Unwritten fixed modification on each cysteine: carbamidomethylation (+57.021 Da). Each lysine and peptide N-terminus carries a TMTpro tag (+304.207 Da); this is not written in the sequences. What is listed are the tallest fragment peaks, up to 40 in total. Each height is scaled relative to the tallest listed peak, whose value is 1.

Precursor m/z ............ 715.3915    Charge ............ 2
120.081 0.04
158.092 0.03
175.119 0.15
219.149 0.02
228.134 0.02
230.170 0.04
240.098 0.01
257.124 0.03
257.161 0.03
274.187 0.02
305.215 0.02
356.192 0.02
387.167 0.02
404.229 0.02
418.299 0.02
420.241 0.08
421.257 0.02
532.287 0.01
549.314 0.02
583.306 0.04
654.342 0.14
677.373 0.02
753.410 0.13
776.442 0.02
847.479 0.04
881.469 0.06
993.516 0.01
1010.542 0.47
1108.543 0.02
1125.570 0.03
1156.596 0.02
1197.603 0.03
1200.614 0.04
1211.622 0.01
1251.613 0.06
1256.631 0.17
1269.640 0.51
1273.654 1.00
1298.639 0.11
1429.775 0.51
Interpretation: DYAVQQFVR
Assignment confidence: 99%
Calculated monoisotopic mass: 1428.7686 Da | Precursor mass error: -0.1 ppm | Share of listed intensity explained: 47% | Bonds covered: 8 of 8 | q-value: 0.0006 | From protein: Isobutyryl-CoA dehydrogenase, mitochondrial (ACAD8, A0A9F2NC77) | Protein positions: 377-385 | Protein's organism: Python bivittatus
Fragment matches:
imm. F	120.081
y1-NH3	158.092
y1	175.119
y2-NH3	257.161
y2	274.187
intact tag	305.215
VQQ internal	356.192
y3-NH3	404.229
b1	420.241
y3	421.257
y4-NH3	532.287
y4	549.314
b2	583.306
b3	654.342
y5	677.373
b4	753.410
y6	776.442
y7	847.479
b5	881.469
y8-NH3	993.516
y8	1010.542
b7	1156.596
parent	1429.775

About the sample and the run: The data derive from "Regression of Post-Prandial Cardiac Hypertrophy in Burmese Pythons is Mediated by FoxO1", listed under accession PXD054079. The sample is from Python bivittatus. Experimental condition: material: heart ventricle tissue; mixed: pooled feeding timepoints (TMT multiplex). The digest was prepared with trypsin. MS used: Q Exactive HF-X. Fragment peaks have been charge-reduced to 1+ wherever their charge could be determined.